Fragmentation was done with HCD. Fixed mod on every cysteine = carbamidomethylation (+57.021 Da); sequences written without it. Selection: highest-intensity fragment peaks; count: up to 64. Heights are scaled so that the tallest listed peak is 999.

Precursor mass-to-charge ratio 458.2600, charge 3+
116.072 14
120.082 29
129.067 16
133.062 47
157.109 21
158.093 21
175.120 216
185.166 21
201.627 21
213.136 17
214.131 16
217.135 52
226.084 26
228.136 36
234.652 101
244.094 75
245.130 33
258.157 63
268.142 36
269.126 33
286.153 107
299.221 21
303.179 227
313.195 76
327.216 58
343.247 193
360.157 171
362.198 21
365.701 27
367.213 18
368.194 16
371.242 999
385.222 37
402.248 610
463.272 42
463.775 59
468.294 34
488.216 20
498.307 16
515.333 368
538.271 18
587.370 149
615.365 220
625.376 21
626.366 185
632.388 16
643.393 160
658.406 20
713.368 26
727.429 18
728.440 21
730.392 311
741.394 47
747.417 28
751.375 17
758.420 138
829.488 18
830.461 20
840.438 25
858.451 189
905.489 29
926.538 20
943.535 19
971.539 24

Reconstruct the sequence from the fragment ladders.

Since the precursor at m/z 458.2600 has charge 3+, its neutral mass is 1371.758 Da.

In the y series, reading runs from the C-terminus and begins at water plus a proton (19.018):
y1 175.120: +156.102 = R
y2 303.179: +128.059 = Q
y3 402.248: +99.069 = V
y4 515.333: +113.085 = L/I
y5 643.393: +128.060 = Q
y6 758.420: +115.027 = D
y7 905.489: +147.069 = F
The whole peptide (MH+) lies 467.28 above the last y ion, matching a gap, not read here

Stepping through the b ions from the N-terminus, beginning from a proton (1.007):
b2 258.157: +257.150 = maybe E + K, or R + T; order not shown
b3 371.242: +113.085 = L/I
b4 468.294: +97.052 = P
b5 615.365: +147.071 = F
b6 730.392: +115.027 = D
b7 858.451: +128.059 = Q
b8 971.539: +113.088 = L/I
What is left from the last b ion to MH+ less water: 383.22 = a gap, not read here

Partial sequence: (257.150 Da)LPFDQLVQR. Leu and Ile weigh the same, so both are written L.

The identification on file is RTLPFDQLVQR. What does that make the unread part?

Gap 257.150 -> RT (257.149)
Total: 1371.762 Da calculated, 1371.758 Da from the precursor.

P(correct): 0.90
Annotated peaks:
m/z 175.120: y1
m/z 303.179: y2
m/z 402.248: y3
m/z 201.627: y3^2
m/z 515.333: y4
m/z 643.393: y5
m/z 758.420: y6
m/z 905.489: y7
m/z 258.157: b2
m/z 371.242: b3
m/z 468.294: b4
m/z 234.652: b4^2
m/z 615.365: b5
m/z 730.392: b6
m/z 365.701: b6^2
m/z 858.451: b7
m/z 971.539: b8
m/z 157.109: y1-18
m/z 158.093: y1-17
m/z 286.153: y2-17
m/z 385.222: y3-17
m/z 498.307: y4-17
m/z 626.366: y5-17
m/z 741.394: y6-17
m/z 713.368: b6-17
m/z 840.438: b7-18
m/z 343.247: a3
m/z 587.370: a5
m/z 830.461: a7
m/z 943.535: a8
m/z 217.135: int(PF-28)
m/z 228.136: int(VQ)
m/z 244.094: int(DQ)
m/z 245.130: int(PF)
m/z 360.157: int(PFD)
m/z 488.216: int(PFDQ)
m/z 120.082: F immonium